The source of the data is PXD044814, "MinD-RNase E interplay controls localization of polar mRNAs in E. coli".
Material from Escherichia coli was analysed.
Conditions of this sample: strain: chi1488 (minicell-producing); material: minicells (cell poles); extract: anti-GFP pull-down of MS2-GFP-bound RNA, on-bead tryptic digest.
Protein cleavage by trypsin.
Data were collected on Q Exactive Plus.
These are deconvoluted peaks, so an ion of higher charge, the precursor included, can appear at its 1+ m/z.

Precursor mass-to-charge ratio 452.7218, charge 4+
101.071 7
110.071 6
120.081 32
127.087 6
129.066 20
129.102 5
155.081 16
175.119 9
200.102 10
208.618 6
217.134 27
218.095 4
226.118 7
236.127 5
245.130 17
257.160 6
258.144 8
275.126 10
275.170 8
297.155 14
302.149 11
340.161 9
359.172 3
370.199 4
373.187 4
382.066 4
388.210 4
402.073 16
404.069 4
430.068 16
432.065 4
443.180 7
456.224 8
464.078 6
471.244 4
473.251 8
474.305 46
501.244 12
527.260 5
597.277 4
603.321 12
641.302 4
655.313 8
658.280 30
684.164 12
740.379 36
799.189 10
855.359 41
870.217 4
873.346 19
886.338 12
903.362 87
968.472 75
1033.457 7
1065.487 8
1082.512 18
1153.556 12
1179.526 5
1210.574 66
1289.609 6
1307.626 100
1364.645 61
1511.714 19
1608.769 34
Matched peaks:
y2 275.17
y5 603.32
y6 740.38
y8 968.47
y9 1082.51
y10 1153.56
y11 1210.57
y12 1307.63
y13 1364.65
y14 1511.71
y15 1608.77
b2 129.07
b3 200.10
b4 297.16
b6 501.24
b8 655.31
y1-H2O 129.10
y2-H2O 257.16
y2-NH3 258.14
y9-NH3 1065.49
y11-NH3^2+ 597.28
y12-H2O 1289.61
a2 101.07
a6 473.25
internal-GP-CO 127.09
internal-GP 155.08
internal-PF-CO 217.13
internal-GAP 226.12
internal-PF 245.13
internal-PFG 302.15
internal-PGAN 340.16
internal-FGPG 359.17
internal-GAPF 373.19
internal-PFGPG 456.22
internal-PFGPGA 527.26
imm(H) 110.07
imm(F) 120.08
Ranking:
1. AGAPFGPGANPMHGRDQK (firm)
Modifications: none; Elemental formula: C77H118N26O23S; Matched intensity: 65%; Backbone bonds with an ion: 12 of 17; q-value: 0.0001; Source protein: Formate acetyltransferase 1 (pflB, P09373); Protein positions: 626-643; Taxon: Escherichia coli; Observed mass: 1806.858 Da